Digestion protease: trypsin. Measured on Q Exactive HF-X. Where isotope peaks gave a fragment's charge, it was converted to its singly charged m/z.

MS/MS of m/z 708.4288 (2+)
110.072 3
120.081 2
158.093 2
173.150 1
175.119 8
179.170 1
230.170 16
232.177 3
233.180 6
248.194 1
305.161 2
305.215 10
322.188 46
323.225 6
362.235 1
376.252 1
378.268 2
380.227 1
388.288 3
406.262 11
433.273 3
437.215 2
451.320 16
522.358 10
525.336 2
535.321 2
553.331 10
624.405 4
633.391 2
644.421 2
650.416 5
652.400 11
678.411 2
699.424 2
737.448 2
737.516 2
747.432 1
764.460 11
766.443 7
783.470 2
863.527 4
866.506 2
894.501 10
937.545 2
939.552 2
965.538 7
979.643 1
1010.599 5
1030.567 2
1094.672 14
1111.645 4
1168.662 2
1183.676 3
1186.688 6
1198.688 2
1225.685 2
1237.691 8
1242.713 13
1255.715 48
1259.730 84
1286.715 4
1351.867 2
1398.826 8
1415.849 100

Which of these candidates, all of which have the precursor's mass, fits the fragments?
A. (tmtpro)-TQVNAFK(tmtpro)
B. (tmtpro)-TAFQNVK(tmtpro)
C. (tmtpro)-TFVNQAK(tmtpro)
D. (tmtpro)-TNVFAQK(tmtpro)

C, namely (tmtpro)-TFVNQAK(tmtpro). Matching the b and y ions to the spectrum gives 7 for A, 5 for B, 12 for C and 6 for D.

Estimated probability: 0.99
Assignments: p 1415.849; y1 451.320; b1 406.262; b3 652.400; y4 764.460; cleaved tag 305.215; b5 894.501; y2 522.358; b2 553.331; b4 766.443; b6 965.538; y3 650.416; y6 1010.599; y5 863.527; a3 624.405; a2 525.336; a1 378.268; immonium F 120.081; b2-H2O 535.321; a5 866.506; a6 937.545; p-H2O^2 699.424; y3-NH3 633.391; y4-NH3 747.432